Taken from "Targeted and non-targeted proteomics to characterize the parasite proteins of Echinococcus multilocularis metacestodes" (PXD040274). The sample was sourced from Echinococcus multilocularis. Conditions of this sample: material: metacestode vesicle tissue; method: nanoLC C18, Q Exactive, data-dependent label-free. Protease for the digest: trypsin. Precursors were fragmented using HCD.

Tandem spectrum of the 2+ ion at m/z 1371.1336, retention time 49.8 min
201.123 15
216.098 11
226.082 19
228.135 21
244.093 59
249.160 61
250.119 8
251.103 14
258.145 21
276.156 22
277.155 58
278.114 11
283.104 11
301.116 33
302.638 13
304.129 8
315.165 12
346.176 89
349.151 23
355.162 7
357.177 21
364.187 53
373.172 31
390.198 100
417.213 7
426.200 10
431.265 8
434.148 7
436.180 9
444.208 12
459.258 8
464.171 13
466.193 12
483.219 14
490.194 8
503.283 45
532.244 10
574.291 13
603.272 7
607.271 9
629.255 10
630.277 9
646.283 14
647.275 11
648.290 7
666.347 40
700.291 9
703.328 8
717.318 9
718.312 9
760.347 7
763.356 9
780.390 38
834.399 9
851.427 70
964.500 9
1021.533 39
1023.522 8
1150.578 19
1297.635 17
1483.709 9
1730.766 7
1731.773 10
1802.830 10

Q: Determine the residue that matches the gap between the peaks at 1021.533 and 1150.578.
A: The gap amounts to 129.045; the matching residue is glutamate (E) at residue mass 129.043.

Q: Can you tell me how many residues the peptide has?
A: Length: 23 residues.

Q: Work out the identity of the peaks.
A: {"276.16": "y2 +EK", "390.20": "y3 +N", "503.28": "y4 +I", "666.35": "y5 +Y", "780.39": "y6 +N", "851.43": "y7 +A", "1021.53": "y9 +GI", "1150.58": "y10 +E", "1297.64": "y11 +F", "277.16": "b2 +IY", "364.19": "b3 +S", "258.15": "y2-18", "373.17": "y3-17", "763.36": "y6-17", "834.40": "y7-17", "346.18": "b3-18", "459.26": "b4-18", "574.29": "b5-17", "703.33": "b6-17", "760.35": "b7-17", "249.16": "a2", "201.12": "int(SI)", "216.10": "int(NE-28)", "226.08": "int(NE-18)", "228.14": "int(IN)", "244.09": "int(NE)", "250.12": "int(NY-28)", "251.10": "int(YS)", "278.11": "int(NY)", "283.10": "int(NEG-18)", "301.12": "int(NEG)", "315.17": "int(SIN)", "349.15": "int(ANY)", "357.18": "int(INE)", "434.15": "int(SC(cam)W)", "444.21": "int(SINE)"}

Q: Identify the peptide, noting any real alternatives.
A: IYSINEGYASC(cam)WFEGIANYINEK
Estimated confidence: 0.99
Alternatives: none found